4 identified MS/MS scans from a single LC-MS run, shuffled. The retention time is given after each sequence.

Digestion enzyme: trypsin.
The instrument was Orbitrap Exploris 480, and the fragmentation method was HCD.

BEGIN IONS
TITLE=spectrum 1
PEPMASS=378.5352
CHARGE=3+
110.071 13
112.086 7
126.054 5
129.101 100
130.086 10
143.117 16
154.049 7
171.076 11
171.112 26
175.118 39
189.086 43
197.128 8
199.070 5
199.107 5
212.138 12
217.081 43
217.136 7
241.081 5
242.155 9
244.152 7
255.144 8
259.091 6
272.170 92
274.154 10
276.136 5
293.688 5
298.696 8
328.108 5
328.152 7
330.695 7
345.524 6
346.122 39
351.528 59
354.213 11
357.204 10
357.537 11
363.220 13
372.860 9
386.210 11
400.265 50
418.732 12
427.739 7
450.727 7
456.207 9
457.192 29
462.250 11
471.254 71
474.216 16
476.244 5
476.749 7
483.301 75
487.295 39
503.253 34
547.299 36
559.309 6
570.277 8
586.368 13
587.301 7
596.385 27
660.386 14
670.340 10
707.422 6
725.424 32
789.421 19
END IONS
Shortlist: {"KSEEIM[Oxidation]KPR": "secure, 99%"}
What each peak is: {"175.118": "y1", "272.170": "y2", "400.265": "y3", "547.299": "y4", "274.154": "y4++", "660.386": "y5", "330.695": "y5++", "789.421": "y6", "503.253": "y8++", "474.216": "b4", "587.301": "b5", "255.144": "y2-NH3", "483.301": "y4-CH4SO", "242.155": "y4-CH4SO++", "596.385": "y5-CH4SO", "298.696": "y5-CH4SO++", "725.424": "y6-CH4SO", "386.210": "y6-H2O++", "450.727": "y7-H2O++", "471.254": "y8-CH4SO++", "199.107": "b2-NH3", "328.152": "b3-NH3", "456.207": "b4-H2O", "457.192": "b4-NH3", "570.277": "b5-NH3", "670.340": "b6-CH4SO", "559.309": "a5", "357.204": "precursor-CH4SO+++", "372.860": "precursor-NH3+++", "346.122": "SEE internal", "112.086": "immonium R-NH3", "357.537": "precursor-CH4SO+++ M+1"}
Retention time: 11.2 min

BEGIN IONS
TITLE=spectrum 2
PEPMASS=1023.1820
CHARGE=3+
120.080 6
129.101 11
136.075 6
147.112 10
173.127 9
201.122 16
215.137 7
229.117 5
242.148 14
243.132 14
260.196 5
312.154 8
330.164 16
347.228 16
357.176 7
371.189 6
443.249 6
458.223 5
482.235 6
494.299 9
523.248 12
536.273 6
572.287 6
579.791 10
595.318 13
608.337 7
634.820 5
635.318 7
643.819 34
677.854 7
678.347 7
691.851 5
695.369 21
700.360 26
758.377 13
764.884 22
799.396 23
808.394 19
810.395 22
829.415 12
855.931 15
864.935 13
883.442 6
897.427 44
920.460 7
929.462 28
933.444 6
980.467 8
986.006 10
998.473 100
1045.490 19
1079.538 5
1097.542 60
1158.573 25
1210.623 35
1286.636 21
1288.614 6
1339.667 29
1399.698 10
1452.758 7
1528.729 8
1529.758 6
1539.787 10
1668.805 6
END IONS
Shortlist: {"SKEHLYATDIQLESLELVTSDSNFSLK": "secure, 99%"}
What each peak is: {"147.112": "y1", "260.196": "y2", "347.228": "y3", "494.299": "y4", "608.337": "y5", "695.369": "y6", "810.395": "y7", "897.427": "y8", "998.473": "y9", "1097.542": "y10", "1210.623": "y11", "1339.667": "y12", "1452.758": "y13", "1539.787": "y14", "1668.805": "y15", "482.235": "b4", "595.318": "b5", "758.377": "b6", "829.415": "b7", "1045.490": "b9", "523.248": "b9++", "1158.573": "b10", "579.791": "b10++", "1286.636": "b11", "643.819": "b11++", "1399.698": "b12", "700.360": "b12++", "764.884": "b13++", "808.394": "b14++", "864.935": "b15++", "929.462": "b16++", "986.006": "b17++", "129.101": "y1-H2O", "678.347": "y6-NH3", "980.467": "y9-H2O", "1079.538": "y10-H2O", "634.820": "b11-H2O++", "691.851": "b12-NH3++", "799.396": "b14-H2O++", "855.931": "b15-H2O++", "920.460": "b16-H2O++", "173.127": "SL-CO internal", "201.122": "SL internal", "215.137": "LE-CO internal", "229.117": "DI internal", "242.148": "IQ internal", "243.132": "LE internal", "312.154": "TDI-H2O internal", "330.164": "TDI internal", "357.176": "DIQ internal", "371.189": "QLE internal", "443.249": "LESL internal", "458.223": "TDIQ internal", "120.080": "immonium F", "136.075": "immonium Y", "635.318": "b11-H2O++ M+1"}
Retention time: 49.0 min

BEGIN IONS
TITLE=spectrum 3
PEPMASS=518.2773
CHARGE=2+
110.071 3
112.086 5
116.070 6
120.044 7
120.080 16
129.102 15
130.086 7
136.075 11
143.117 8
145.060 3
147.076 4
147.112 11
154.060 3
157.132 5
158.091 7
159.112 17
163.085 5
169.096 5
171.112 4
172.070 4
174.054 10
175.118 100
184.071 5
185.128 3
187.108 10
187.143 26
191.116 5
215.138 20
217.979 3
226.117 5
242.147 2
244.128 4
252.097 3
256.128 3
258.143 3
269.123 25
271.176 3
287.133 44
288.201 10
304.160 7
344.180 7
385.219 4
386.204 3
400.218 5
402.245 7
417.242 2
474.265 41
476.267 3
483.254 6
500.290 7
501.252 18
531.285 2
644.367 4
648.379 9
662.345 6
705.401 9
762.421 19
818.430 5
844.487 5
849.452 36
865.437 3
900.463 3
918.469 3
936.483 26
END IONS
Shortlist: {"VSSGGFVNLR": "probable, 90%"}
What each peak is: {"175.118": "y1", "288.201": "y2", "402.245": "y3", "648.379": "y5", "705.401": "y6", "762.421": "y7", "849.452": "y8", "936.483": "y9", "187.108": "b2", "158.091": "y1-NH3", "271.176": "y2-NH3", "385.219": "y3-NH3", "918.469": "y9-H2O", "169.096": "b2-H2O", "256.128": "b3-H2O", "159.112": "a2", "145.060": "SG internal", "474.265": "FVNL internal", "112.086": "immonium R-NH3", "120.080": "immonium F"}
Retention time: 30.2 min

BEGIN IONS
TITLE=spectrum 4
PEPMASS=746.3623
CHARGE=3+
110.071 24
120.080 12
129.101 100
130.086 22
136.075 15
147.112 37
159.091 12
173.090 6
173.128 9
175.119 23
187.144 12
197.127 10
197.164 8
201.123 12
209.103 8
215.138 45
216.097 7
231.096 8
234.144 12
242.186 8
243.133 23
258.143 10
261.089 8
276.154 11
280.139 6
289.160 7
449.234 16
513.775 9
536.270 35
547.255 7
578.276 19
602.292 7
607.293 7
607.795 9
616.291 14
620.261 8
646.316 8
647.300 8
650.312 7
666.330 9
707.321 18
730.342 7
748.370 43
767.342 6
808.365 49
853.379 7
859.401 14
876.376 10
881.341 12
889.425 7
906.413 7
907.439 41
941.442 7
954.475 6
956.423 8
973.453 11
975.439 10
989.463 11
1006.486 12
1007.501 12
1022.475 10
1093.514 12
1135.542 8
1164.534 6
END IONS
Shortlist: {"EIIKKDDEMEVVTEESQSK": "secure, 99%"}
What each peak is: {"147.112": "y1", "234.144": "y2", "449.234": "y4", "578.276": "y5", "707.321": "y6", "808.365": "y7", "907.439": "y8", "1135.542": "y10", "941.442": "y16++", "243.133": "b2", "616.291": "b10++", "129.101": "y1-H2O", "130.086": "y1-NH3", "173.090": "y3-NH3++", "889.425": "y8-H2O", "954.475": "b8-NH3", "607.293": "b10-H2O++", "215.138": "a2", "607.795": "b10-H2O++ M+1"}
Retention time: 27.3 min